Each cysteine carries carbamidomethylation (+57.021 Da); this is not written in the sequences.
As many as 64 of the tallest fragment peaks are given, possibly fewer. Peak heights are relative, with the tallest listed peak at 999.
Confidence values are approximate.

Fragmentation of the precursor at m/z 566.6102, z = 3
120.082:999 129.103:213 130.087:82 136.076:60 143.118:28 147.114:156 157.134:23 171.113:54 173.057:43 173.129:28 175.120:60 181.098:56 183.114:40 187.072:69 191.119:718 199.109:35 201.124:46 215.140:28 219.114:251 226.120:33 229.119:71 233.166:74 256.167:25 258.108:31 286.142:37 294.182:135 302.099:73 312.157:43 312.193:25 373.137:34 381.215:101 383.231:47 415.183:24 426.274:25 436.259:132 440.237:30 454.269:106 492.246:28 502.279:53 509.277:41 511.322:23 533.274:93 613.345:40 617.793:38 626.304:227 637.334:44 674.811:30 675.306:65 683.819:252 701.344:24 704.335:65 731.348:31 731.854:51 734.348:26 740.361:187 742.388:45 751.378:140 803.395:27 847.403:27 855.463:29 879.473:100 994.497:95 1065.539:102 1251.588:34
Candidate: AFLDGEADKNQQSFK - 99%
Modified residues: none; Theoretical neutral mass: 1696.8057 Da; Backbone bonds with an ion: 12 of 14; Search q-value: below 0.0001; Source protein: Indole-3-acetic acid-amido synthetase GH3.17 (GH3.17, Q9FZ87); Protein's organism: Arabidopsis thaliana; Order taken from the database: A1-F2, G5-E6
Peak labels:
120.082: imm. F
191.119: a2
683.819: y12^2
219.114: b2
626.304: y11^2
129.103: y1-18
740.361: y13^2
147.114: y1
751.378: y6
294.182: y2
1065.539: y9
381.215: y3
879.473: y7
994.497: y8
533.274: y9^2
130.087: y1-17
302.099: int(DGE)
229.119: int(LD)
187.072: int(GE)
675.306: y12-17^2
704.335: b7
731.854: y13-17^2
201.124: int(LD-28)
637.334: y5
173.057: int(DG)
509.277: y4
617.793: y11-17^2
286.142: int(LDG)
373.137: int(DGEA)
1251.588: y11
731.348: y13-18^2
258.108: int(GEA)
440.237: y7^2
674.811: y12-18^2
492.246: y4-17
734.348: y6-17
415.183: int(LDGE)

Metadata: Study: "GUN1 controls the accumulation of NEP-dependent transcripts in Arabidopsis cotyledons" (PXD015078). Sampled organism(s): Arabidopsis thaliana. Experimental condition: strain: Col-0; genotype: wild type; material: seedlings (cotyledons); treatment: none (no lincomycin); time: 6 days after sowing; extract: soluble protein fraction. For digestion, trypsin was used. Which instrument? Q Exactive.